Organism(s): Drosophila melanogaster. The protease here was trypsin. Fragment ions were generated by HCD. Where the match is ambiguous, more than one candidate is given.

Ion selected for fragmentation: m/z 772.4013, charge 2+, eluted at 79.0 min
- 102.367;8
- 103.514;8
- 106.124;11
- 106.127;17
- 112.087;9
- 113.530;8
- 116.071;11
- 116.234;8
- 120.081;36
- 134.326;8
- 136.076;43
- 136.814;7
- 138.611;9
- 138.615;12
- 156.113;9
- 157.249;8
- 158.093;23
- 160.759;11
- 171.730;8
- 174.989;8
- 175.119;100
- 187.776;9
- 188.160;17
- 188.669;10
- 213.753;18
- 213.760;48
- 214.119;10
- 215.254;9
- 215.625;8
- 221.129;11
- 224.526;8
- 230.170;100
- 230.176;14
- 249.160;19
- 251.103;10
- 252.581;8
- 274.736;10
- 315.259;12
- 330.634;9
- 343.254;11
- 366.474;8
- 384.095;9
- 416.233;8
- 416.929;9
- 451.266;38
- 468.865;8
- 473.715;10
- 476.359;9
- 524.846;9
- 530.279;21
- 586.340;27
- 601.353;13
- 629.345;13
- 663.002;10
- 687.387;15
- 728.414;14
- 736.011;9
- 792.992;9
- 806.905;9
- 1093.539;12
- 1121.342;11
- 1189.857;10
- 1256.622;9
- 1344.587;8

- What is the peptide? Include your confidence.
  1. [TMT6plex]-LGADTFGSDYLR [confident]

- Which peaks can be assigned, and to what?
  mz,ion
112.087,imm(R-NH3)
120.081,imm(F)
136.076,imm(Y)
158.093,y1-NH3
175.119,y1
230.170,whole tag
315.259,a1
343.254,b1
451.266,y3
586.340,b4
687.387,b5
1093.539,b9

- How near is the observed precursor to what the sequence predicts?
  The expected m/z is 772.4013, making the error 0.0 ppm.

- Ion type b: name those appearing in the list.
  b1, b4, b5 and b9.

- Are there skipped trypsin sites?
  None present.

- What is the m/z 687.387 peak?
  m/z: 687.387 | Ion: b5 | Description: the first 5 residues (LGADT), charge 1+